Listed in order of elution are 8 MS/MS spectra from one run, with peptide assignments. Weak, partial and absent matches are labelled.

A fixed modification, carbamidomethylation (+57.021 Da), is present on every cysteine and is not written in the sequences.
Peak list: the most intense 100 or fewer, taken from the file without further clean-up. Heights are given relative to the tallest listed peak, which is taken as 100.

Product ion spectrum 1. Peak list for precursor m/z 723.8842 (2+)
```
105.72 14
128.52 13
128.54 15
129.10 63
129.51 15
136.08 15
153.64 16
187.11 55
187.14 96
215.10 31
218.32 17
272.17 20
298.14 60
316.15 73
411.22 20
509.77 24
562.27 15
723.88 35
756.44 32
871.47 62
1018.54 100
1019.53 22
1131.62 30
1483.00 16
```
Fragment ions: 272.17 (y2 +PR), 756.44 (y6), 871.47 (y7 +D), 1018.54 (y8 +F), 509.77 (y8(2+)), 1131.62 (y9 +I), 215.10 (b2 +DV), 316.15 (b3 +T), 298.14 (b3-H2O), 411.22 (b4-H2O), 187.11 (a2), 723.88 (precursor(2+)), 1019.53 (y8 iso1)
Candidate peptides:
#1 DVTIFDKQVQ(deam)PR (confidence 0.60)
#2 DVTIFDKQ(deam)VQPR (confidence 0.40)
Source protein: Low-density lipoprotein receptor-related protein 2 (LRP2, P98164); Residues: 2325-2336; Observed mass: 1445.754 Da

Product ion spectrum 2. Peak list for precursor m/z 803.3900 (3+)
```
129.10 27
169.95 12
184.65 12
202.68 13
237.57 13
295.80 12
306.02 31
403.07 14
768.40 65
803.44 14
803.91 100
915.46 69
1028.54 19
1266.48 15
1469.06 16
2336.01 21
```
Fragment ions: 768.40 (y6), 915.46 (y7 +F), 1028.54 (y8 +I)
Candidate peptides:
#1 EYSKAPEDSSGDLIFPSYFVR with an M+1 precursor (confidence 0.60)
Observed mass: 2407.148 Da (M+1 peak)

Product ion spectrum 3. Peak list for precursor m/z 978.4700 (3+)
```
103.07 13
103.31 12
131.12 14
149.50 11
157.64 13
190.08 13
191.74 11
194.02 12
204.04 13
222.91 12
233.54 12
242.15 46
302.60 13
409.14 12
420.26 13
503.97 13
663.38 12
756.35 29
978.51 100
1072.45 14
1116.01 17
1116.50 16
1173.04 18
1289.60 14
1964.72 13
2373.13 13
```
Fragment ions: 663.38 (y5), 756.35 (y12(2+)), 1116.01 (y18(2+)), 1289.60 (y21(2+) +SFI), 242.15 (b2 +LQ)
Candidate peptides:
#1 LQLSFISFQLEDSQDCSRDFVEIR with an M+1 precursor (confidence 0.60)
Observed mass: 2932.388 Da (M+1 peak)

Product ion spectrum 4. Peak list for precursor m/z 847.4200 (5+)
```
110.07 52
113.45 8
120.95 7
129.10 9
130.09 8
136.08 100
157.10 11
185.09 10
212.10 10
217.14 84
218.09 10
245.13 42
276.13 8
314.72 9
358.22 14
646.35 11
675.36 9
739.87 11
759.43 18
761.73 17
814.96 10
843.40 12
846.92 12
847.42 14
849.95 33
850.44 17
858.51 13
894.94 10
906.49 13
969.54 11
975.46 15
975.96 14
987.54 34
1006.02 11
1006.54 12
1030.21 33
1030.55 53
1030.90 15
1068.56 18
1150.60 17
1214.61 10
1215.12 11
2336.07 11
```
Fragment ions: 646.35 (y5), 759.43 (y6 +I), 858.51 (y7 +V), 987.54 (y8 +E), 1150.60 (y9 +Y), 975.46 (y15(2+)), 245.13 (b2 +MI), 358.22 (b3 +L), 129.10 (y1-H2O), 130.09 (y1-NH3), 969.54 (y8-H2O), 1214.61 (b21-NH3(2+)), 217.14 (a2), 110.07 (imm(H)), 136.08 (imm(Y)), 975.96 (y15(2+) iso1)
Candidate peptides:
#1 MILVHQLSHPWGIAVHDSFLYYTDEQYEVIERVDK with an M+2 precursor (confidence 0.40)
#2 MILVHQ(deam)LSHPWGIAVHDSFLYYTDEQYEVIERVDK with an M+1 precursor (confidence 0.20)
Observed mass: 4232.064 Da (M+2 peak)

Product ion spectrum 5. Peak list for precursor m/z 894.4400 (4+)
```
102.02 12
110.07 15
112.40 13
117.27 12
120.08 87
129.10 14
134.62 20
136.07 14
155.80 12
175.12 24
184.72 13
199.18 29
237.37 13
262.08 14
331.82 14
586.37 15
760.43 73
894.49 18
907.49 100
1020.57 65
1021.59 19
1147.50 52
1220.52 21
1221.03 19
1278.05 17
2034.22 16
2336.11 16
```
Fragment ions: 175.12 (y1 +R), 586.37 (y5), 760.43 (y7 +SS), 907.49 (y8 +F), 1020.57 (y9 +I), 262.08 (b2 +CT), 1147.50 (b19(2+)), 110.07 (imm(H)), 120.08 (imm(F))
Candidate peptides:
#1 CTFGFQLDTDERHCIAVQN(deam)FLIFSSQVAIR with an M+1 precursor (confidence 0.30)
#2 CTFGFQLDTDERHCIAVQNFLIFSSQVAIR with an M+2 precursor (confidence 0.20)
#3 CTFGFQ(deam)LDTDERHCIAVQNFLIFSSQVAIR with an M+1 precursor (confidence 0.05)
Observed mass: 3573.731 Da (M+1 peak)

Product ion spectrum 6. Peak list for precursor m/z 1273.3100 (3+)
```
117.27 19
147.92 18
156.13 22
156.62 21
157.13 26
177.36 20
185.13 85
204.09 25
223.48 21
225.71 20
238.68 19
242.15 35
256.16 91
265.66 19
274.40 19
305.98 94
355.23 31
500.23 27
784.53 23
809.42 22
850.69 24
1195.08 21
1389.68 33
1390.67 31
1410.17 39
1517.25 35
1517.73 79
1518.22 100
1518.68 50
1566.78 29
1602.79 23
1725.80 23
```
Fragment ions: 1389.68 (y12), 1195.08 (y20(2+)), 1517.25 (y26(2+)), 1566.78 (y27(2+) +V), 185.13 (b2 +AL), 256.16 (b3 +A), 157.13 (a2)
Candidate peptides:
#1 ALALDEAVSQSTQITEFHDKIEPMLETLENLSSR with an M+2 precursor (confidence 0.35)
#2 ALALDEAVSQSTQ(deam)ITEFHDKIEPMLETLENLSSR with an M+1 precursor (confidence 0.15)
Observed mass: 3816.908 Da (M+2 peak)

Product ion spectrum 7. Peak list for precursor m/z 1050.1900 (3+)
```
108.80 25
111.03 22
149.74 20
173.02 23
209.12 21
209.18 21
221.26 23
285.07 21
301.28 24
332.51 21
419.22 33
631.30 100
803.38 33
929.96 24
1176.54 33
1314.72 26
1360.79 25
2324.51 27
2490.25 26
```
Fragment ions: 419.22 (y4), 631.30 (y6 +PD), 803.38 (y8 +TA), 1176.54 (y11 +MEI), 929.96 (b17(2+))
Candidate peptides:
#1 GTLVEEINCKGTSLENLIMEITAPDSQGK with an M+1 precursor (confidence 0.55)
Observed mass: 3147.548 Da (M+1 peak)

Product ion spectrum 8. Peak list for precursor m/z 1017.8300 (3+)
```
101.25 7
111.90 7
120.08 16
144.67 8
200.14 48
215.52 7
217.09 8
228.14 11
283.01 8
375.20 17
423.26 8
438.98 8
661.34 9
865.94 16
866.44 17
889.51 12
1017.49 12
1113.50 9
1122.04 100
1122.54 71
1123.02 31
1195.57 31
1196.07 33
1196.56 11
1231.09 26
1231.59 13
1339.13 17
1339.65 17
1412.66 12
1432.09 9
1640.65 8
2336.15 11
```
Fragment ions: 889.51 (y8), 865.94 (y15(2+)), 1122.04 (y20(2+)), 1195.57 (y21(2+) +F), 1231.09 (y22(2+) +A), 228.14 (b2 +NL), 375.20 (b3 +F), 661.34 (b6 +SQA), 1113.50 (y20-NH3(2+)), 1123.02 (b20-H2O(2+)), 200.14 (a2), 1017.49 (precursor(3+)), 120.08 (imm(F)), 866.44 (y15(2+) iso1), 1122.54 (y20(2+) iso1), 1196.07 (y21(2+) iso1), 1231.59 (y22(2+) iso1)
Candidate peptides:
#1 NLFSQAFPENGDNRDVIEDTLGCLLGR with an M+1 precursor (confidence 0.65)
#2 NLFSQ(deam)AFPENGDNRDVIEDTLGCLLGR (confidence 0.25)
Source protein: Nesprin-1 (SYNE1, Q8NF91); Residues: 6438-6464; Observed mass: 3050.468 Da (M+1 peak)

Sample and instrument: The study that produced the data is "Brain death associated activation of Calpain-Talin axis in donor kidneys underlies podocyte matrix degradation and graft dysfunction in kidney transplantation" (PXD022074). Source species: Homo sapiens. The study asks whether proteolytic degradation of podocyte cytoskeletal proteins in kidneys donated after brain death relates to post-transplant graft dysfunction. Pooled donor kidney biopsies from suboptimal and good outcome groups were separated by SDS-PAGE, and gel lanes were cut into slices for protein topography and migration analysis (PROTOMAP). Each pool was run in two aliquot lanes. Recorded for this sample: run type: fraction series; material: kidney cortex biopsy, pooled; fraction: gel slice 01. The protease here was trypsin. For these measurements the instrument was Q Exactive HF.